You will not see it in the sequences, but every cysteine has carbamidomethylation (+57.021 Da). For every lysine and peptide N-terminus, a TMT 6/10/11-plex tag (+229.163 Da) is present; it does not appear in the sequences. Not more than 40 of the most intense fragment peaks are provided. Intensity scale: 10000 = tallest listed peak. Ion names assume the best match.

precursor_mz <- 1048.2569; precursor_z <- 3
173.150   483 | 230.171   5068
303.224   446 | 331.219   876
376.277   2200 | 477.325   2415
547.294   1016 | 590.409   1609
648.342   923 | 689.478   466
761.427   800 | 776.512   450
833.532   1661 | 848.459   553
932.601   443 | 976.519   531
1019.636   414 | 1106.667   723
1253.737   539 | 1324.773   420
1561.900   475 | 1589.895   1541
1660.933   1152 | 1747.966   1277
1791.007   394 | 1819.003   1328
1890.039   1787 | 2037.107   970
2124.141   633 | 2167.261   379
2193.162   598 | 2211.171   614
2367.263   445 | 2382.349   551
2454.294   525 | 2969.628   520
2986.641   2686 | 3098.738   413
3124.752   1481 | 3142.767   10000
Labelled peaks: 376.28 y1 +K | 477.33 y2 +T | 590.41 y3 +I | 689.48 y4 +V | 776.51 y5 +S | 833.53 y6 +G | 932.60 y7 +V | 1019.64 y8 +S | 1106.67 y9 +S | 1253.74 y10 +F | 1324.77 y11 +A | 2167.26 y18 | 2382.35 y20 +SQ | 331.22 b1 +T | 547.29 b3 +SE | 648.34 b4 +T | 761.43 b5 +L | 848.46 b6 +S | 976.52 b7 +Q | 1589.90 b11 | 1660.93 b12 +A | 1747.97 b13 +S | 1819.00 b14 +A | 1890.04 b15 +A | 2037.11 b16 +F | 2124.14 b17 +S | 2211.17 b18 +S | 2367.26 b20 +VG | 2454.29 b21 +S | 2193.16 b18-H2O | 303.22 a1 | 1561.90 a11 | 1791.01 a14 | 3142.77 precursor | 230.17 tag ion
Suggested sequence: TSETLSQAGQKASAAFSSVGSVITK
Match confidence: secure
Precursor error: -0.0 ppm
Cleavages seen: 20 of 24
Source protein: Tumor protein D52 (TPD52, P55327)
Residues: 139-163
Taxon: Homo sapiens
Neutral mass: 3141.749 Da
Residues the ladder does not order: S2-E3, A8-K11

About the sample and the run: The sample under study is from Homo sapiens. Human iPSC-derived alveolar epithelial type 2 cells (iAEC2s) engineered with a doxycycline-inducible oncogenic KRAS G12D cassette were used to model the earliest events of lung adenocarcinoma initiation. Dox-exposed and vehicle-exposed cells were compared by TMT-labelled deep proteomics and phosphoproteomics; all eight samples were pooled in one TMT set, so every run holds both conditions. Conditions of this sample: strain: iPSC line with NKX2-1 GFP and SFTPC tdTomato reporters; material: iPSC-derived alveolar epithelial type 2 cells; genotype: doxycycline-inducible KRAS G12D in AAVS1; extract: whole proteome; tmt mix: doxycycline vs vehicle. The enzyme used for digestion was trypsin. Instrument of acquisition: Q Exactive HF-X. These are deconvoluted peaks, so an ion of higher charge, the precursor included, can appear at its 1+ m/z.